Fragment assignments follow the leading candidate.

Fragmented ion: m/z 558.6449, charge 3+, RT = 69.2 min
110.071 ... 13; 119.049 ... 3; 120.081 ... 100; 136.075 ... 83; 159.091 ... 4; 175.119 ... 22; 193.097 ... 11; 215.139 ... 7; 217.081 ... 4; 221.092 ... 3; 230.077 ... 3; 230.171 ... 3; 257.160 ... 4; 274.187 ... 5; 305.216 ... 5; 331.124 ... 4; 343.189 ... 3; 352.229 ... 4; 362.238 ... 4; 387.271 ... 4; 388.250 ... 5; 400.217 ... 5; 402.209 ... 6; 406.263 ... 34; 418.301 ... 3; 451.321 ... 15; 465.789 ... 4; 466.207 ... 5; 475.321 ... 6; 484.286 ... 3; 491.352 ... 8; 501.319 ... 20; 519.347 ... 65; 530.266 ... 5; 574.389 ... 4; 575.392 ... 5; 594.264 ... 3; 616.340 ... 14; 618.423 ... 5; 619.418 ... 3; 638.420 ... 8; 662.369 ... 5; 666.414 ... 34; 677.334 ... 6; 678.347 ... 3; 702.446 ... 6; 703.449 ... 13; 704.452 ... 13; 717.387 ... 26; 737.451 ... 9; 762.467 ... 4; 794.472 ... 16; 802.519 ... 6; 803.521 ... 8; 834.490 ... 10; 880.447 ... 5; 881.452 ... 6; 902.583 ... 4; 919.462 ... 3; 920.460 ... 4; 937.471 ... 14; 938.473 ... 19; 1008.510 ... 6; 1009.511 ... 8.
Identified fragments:
- y1, 175.119
- y2, 274.187
- y3, 387.271
- y4, 501.319
- y5, 616.340
- y6, 717.387
- y7, 880.447
- y8, 937.471
- y9, 1008.510
- b1, 406.263
- b2, 519.347
- b3, 666.414
- b4, 737.451
- b5, 794.472
- y2-NH3, 257.160
- y4-NH3, 484.286
- y8-H2O, 919.462
- a2, 491.352
- a3, 638.420
- int GY-CO, 193.097
- int TD, 217.081
- int GY, 221.092
- int DN, 230.077
- int TDN, 331.124
- imm. F, 120.081
- imm. Y, 136.075
- whole tag, 305.216
Leading candidate: [TMTpro]-TLFAGYTDNLVR
Match confidence: confident, 99%
Runners-up: none in contention
Bond coverage: 11 of 11
Protein match: Small ribosomal subunit protein RACK1 (RACK1, P63244)
Precursor neutral mass: 1672.913 Da
Peptide ends: one end was not made by the enzyme
Order not fixed by the main ion series: none

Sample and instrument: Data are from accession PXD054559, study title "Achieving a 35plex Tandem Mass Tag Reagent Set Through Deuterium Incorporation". Sample origin: Homo sapiens. Sample details: material: cells. The protease used was trypsin. For these spectra the fragmentation method was HCD.